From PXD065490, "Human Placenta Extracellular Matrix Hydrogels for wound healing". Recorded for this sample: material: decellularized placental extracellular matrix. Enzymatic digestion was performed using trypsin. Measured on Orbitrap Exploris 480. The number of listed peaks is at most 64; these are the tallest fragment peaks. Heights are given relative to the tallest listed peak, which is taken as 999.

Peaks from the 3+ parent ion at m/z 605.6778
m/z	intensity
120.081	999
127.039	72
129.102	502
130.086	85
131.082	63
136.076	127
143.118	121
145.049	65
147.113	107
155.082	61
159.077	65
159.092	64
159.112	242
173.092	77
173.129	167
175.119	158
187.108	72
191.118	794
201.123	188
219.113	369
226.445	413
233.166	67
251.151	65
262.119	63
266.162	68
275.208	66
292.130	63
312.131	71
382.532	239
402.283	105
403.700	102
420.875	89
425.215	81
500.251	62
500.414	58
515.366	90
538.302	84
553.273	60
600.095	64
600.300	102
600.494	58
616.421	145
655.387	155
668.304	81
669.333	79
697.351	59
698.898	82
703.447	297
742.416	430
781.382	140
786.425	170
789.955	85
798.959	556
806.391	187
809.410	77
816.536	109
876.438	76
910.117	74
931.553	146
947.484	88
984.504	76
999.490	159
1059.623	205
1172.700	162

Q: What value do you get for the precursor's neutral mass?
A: Mass (neutral) 1814.012 Da, computed as (m/z − 1.00728) × 3.

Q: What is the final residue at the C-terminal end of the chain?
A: Residue: lysine (K).

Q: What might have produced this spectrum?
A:
- AFLSSHLQDLSTIVRK	0.99

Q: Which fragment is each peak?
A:
* 120.081 = imm F
* 129.102 = y1-H2O
* 130.086 = y1-NH3
* 147.113 = y1
* 173.129 = internal LS-CO
* 191.118 = a2
* 201.123 = internal LS
* 219.113 = b2
* 251.151 = internal HL
* 312.131 = internal SSH
* 402.283 = y3
* 425.215 = internal LSSH
* 500.251 = b9++
* 515.366 = y4
* 600.300 = b11++
* 616.421 = y5
* 655.387 = y11++
* 698.898 = y12++
* 703.447 = y6
* 742.416 = y13++
* 789.955 = y14-H2O++
* 798.959 = y14++
* 816.536 = y7
* 931.553 = y8
* 999.490 = b9
* 1059.623 = y9
* 1172.700 = y10

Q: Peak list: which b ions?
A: b2, b9 and b11.